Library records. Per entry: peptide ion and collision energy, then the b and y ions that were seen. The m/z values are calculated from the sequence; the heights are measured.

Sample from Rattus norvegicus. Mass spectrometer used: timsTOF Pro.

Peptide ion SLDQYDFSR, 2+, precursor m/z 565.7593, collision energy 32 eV
316.150(47) b3
409.219(79) y3
524.246(100) y4
687.310(95) y5
815.368(60) y6
930.395(92) y7
1043.479(36) y8

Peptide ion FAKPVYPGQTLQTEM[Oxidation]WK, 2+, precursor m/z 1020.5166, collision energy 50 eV
347.208(19) b3
480.228(65) y3
543.329(100) b5
706.392(39) b6
710.318(62) y5
988.525(66) b9
1330.715(10) b12
1334.641(50) y11

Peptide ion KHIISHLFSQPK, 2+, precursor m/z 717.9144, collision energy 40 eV
244.166(100) y2
266.161(48) b2
379.245(48) b3
459.256(85) y4
579.361(65) b5
606.325(47) y5
716.420(56) b6
719.409(38) y6
829.504(28) b7
856.468(8) y7
943.500(18) y8
976.573(18) b8
1056.584(57) y9
1169.668(29) y10
1191.663(42) b10

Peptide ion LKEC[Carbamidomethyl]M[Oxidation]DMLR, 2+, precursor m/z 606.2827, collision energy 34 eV
288.203(100) y2
371.229(69) b3
419.243(81) y3
534.270(59) y4
681.306(86) y5
793.322(55) b6
841.336(73) y6
970.379(24) y7
1037.446(47) b8

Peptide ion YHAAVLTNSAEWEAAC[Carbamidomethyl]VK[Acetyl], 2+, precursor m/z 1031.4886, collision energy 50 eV
288.192(30) y2
372.167(30) b3
448.222(100) y3
519.260(23) y4
542.272(29) b5
590.297(22) y5
655.356(38) b6
719.339(29) y6
756.404(11) b7
870.447(29) b8
905.419(10) y7
957.479(35) b9
1034.461(17) y8
1105.498(22) y9
1343.638(5) b12
1472.680(10) b13

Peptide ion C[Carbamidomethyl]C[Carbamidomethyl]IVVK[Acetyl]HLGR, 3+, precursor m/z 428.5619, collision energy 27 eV
321.069(51) b2
326.698(71) y5++
345.224(50) y3
376.232(76) y6++
425.767(50) y7++
434.153(44) b3
470.231(26) b7++
482.283(51) y4
482.309(80) y8++
533.221(86) b4
562.324(100) y9++
632.289(49) b5
652.389(57) y5
751.457(65) y6
850.526(79) y7

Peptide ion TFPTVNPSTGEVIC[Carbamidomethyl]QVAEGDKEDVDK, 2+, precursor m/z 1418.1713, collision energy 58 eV
476.235(82) y4
605.278(55) y5
660.335(100) b6
757.388(88) b7
905.421(76) y8
945.468(76) b9
1105.501(76) y10
1492.658(51) y13

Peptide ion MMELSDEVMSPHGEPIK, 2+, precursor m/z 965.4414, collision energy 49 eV
263.088(50) b2
357.250(50) y3
392.131(100) b3
505.215(24) b4
543.314(40) y5
592.247(29) b5
777.425(13) y7
864.457(38) y8
935.385(29) b8
995.498(24) y9
1094.566(36) y10
1223.609(6) y11
1338.636(12) y12

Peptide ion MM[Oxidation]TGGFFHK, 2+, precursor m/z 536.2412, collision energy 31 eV
279.083(67) b2
284.172(75) y2
431.240(100) y3
578.309(66) y4
635.330(80) y5
692.352(56) y6
793.399(53) y7
940.435(83) y8